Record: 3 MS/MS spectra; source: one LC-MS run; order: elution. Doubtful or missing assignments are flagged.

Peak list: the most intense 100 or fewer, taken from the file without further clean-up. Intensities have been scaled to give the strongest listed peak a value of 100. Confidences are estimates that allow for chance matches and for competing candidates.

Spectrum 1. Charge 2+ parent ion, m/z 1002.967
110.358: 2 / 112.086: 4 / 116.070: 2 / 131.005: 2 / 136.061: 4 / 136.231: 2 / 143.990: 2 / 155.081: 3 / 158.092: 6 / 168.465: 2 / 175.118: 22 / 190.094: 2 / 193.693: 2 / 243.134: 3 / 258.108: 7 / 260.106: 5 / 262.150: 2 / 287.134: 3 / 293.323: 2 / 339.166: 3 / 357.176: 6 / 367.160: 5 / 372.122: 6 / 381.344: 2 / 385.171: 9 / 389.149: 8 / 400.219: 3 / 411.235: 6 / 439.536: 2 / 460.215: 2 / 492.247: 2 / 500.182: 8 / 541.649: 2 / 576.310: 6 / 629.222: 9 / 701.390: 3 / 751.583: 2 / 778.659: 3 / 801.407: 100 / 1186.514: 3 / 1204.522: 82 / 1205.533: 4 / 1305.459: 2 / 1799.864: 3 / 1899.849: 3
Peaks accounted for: nothing assigned
What it could be: no reliable match

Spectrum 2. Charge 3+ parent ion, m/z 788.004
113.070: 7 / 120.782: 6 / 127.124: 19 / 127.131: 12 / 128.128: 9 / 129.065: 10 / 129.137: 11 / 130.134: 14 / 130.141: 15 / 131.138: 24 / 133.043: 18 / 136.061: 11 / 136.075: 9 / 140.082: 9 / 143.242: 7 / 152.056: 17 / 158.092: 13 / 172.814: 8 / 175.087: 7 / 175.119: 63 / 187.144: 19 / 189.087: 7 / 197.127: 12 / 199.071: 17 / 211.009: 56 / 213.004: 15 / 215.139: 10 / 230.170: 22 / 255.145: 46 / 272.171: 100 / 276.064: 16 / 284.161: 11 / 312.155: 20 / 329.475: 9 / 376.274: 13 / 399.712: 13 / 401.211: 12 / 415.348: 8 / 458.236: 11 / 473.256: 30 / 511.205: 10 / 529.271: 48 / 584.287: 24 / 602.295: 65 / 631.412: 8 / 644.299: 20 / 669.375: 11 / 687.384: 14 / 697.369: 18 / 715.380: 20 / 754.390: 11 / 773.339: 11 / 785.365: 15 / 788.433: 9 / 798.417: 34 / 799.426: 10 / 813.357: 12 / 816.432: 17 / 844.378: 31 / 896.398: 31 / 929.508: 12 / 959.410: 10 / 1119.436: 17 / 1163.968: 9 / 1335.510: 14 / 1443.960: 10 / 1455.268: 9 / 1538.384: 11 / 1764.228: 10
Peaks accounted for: 175.119 y1+, 272.171 y2+, 401.211 y3+, 458.236 y4+, 529.271 y5+, 644.299 y6+, 773.339 y7+, 844.378 y8+, 959.410 y9+, 1119.436 y10+, 1335.510 y12+, 813.357 b5+, 158.092 y1-NH3+, 255.145 y2-NH3+, 473.256 b3-H3PO4+, 602.295 b4-H3PO4+, 715.380 b5-H3PO4+, 816.432 b6-H3PO4+, 929.508 b7-H3PO4+, 785.365 a5+, 129.065 int. AG, 187.144 int. IT-CO, 197.127 int. IT-H2O, 215.139 int. IT, 276.064 int. C(+57.02)D, 133.043 imm(C(cam)), 230.170 whole tag, 127.124 tag reporter, 127.131 tag reporter, 128.128 tag reporter, 129.137 tag reporter, 130.134 tag reporter, 130.141 tag reporter, 131.138 tag reporter
What it could be: {"(+229.16)-SSS(+79.97)EITLSEC(+57.02)DAEDAGEPR": "55%", "(+229.16)-SS(+79.97)SEITLSEC(+57.02)DAEDAGEPR": "25%", "(+229.16)-S(+79.97)SSEITLSEC(+57.02)DAEDAGEPR": "15%"}
Source protein: Signal-induced proliferation-associated 1-like protein 3 (SIPA1L3, O60292)

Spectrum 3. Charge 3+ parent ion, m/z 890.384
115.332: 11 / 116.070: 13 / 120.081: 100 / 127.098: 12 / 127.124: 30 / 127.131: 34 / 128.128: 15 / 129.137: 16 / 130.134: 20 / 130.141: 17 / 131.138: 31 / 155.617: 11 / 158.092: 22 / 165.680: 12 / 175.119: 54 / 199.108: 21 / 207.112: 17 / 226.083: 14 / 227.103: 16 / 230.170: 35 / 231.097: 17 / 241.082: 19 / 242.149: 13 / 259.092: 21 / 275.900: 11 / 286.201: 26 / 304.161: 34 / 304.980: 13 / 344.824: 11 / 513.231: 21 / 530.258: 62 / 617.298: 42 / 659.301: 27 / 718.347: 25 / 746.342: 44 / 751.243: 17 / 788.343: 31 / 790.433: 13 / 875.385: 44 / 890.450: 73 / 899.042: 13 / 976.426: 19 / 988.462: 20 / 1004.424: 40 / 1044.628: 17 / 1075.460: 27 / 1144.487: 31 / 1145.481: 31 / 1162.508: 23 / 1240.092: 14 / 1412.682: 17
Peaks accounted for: 175.119 y1+, 304.161 y2+, 530.258 y4+, 659.301 y5+, 788.343 y6+, 988.462 y8+, 617.298 b3+, 746.342 b4+, 875.385 b5+, 1004.424 b6+, 1075.460 b7+, 1162.508 b8+, 158.092 y1-NH3+, 513.231 y4-NH3+, 1144.487 b8-H2O+, 718.347 a4+, 976.426 a6+, 199.108 int. EP-CO, 227.103 int. EP, 231.097 int. EE-CO, 241.082 int. EE-H2O, 259.092 int. EE, 120.081 imm(F), 230.170 whole tag, 127.124 tag reporter, 127.131 tag reporter, 128.128 tag reporter, 129.137 tag reporter, 130.134 tag reporter, 130.141 tag reporter, 131.138 tag reporter, 1145.481 b8-H2O+ iso1
What it could be: {"(+229.16)-EEEEEEASFENESIEEPEER": "99%"}
Bonds covered: 12 of 19 | Source protein: Paraneoplastic antigen Ma2 (PNMA2, Q9UL42)

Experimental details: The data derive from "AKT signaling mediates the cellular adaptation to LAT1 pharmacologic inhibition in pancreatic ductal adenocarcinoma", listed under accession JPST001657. The biological source of the sample is Homo sapiens. The study asks how pancreatic cancer cells adapt to pharmacologic inhibition of the amino acid transporter LAT1. MIA PaCa-2 cells were treated with the LAT1 inhibitor JPH203, and a second experiment combined it with the AKT inhibitor MK-2206. Each experiment is one TMT-multiplexed set: the phosphoproteomics set was enriched by IMAC and run as several fractions, and the combination set was run as two runs. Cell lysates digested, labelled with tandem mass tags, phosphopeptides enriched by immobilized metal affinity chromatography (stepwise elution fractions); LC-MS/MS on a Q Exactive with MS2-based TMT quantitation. Conditions of this sample: strain: MIA PaCa-2; material: cells. Proteins were digested with trypsin. The instrument in this experiment was Q Exactive.